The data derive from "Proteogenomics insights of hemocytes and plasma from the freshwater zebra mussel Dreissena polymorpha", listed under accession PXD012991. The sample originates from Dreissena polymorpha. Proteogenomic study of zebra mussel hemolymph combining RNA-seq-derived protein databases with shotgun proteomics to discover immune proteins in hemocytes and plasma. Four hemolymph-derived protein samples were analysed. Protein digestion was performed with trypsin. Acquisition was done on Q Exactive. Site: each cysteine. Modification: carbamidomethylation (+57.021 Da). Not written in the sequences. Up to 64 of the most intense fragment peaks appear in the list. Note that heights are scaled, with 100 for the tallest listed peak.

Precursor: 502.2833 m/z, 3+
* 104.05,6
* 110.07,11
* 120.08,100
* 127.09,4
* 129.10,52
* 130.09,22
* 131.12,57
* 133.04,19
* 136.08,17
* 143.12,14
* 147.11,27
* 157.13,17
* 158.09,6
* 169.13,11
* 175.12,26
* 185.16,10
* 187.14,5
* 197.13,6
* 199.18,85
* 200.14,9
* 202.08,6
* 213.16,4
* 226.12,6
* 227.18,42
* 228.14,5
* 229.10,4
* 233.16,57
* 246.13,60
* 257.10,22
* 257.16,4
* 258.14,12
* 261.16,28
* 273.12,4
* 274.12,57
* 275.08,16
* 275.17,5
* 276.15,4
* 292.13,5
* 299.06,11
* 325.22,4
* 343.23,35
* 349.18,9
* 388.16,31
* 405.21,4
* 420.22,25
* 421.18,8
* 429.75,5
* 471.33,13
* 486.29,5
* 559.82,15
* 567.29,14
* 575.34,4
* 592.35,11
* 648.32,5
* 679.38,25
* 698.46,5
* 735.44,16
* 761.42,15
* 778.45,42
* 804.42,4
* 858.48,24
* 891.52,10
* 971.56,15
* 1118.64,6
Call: LCIFLCNLKPVK (0.99)
Modified residues: only the fixed ones | Elemental formula: C69H117N17O16S2 | Theoretical neutral mass: 1503.8306 Da | Precursor error: -1.7 ppm | Cleavages seen: 8 of 11 | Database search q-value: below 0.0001 | From protein: Tyrosine--tRNA ligase (DPMN_053315, A0A9D4CL67) | Organism: Dreissena polymorpha | Neutral mass: 1503.828 Da | Order not fixed by the main ion series: L1-C2, N7-L8, P10-V11
Marked peaks:
* 104.05,6 (?)
* 110.07,11 (?)
* 120.08,100 (imm. F)
* 127.09,4 (?)
* 129.10,52 (y1-H2O)
* 130.09,22 (y1-NH3)
* 131.12,57 (?)
* 133.04,19 (imm. C(cam))
* 136.08,17 (?)
* 143.12,14 (?)
* 147.11,27 (y1)
* 157.13,17 (?)
* 158.09,6 (?)
* 169.13,11 (?)
* 175.12,26 (?)
* 185.16,10 (?)
* 187.14,5 (?)
* 197.13,6 (?)
* 199.18,85 (?)
* 200.14,9 (?)
* 202.08,6 (?)
* 213.16,4 (?)
* 226.12,6 (?)
* 227.18,42 (?)
* 228.14,5 (?)
* 229.10,4 (?)
* 233.16,57 (?)
* 246.13,60 (a2)
* 257.10,22 (?)
* 257.16,4 (?)
* 258.14,12 (?)
* 261.16,28 (?)
* 273.12,4 (?)
* 274.12,57 (b2)
* 275.08,16 (?)
* 275.17,5 (?)
* 276.15,4 (?)
* 292.13,5 (?)
* 299.06,11 (?)
* 325.22,4 (y3-H2O)
* 343.23,35 (y3)
* 349.18,9 (?)
* 388.16,31 (internal-LCN)
* 405.21,4 (?)
* 420.22,25 (?)
* 421.18,8 (?)
* 429.75,5 (y7++)
* 471.33,13 (y4)
* 486.29,5 (y8++)
* 559.82,15 (y9++)
* 567.29,14 (?)
* 575.34,4 (?)
* 592.35,11 (?)
* 648.32,5 (?)
* 679.38,25 (?)
* 698.46,5 (y6)
* 735.44,16 (?)
* 761.42,15 (?)
* 778.45,42 (?)
* 804.42,4 (?)
* 858.48,24 (y7)
* 891.52,10 (?)
* 971.56,15 (y8)
* 1118.64,6 (y9)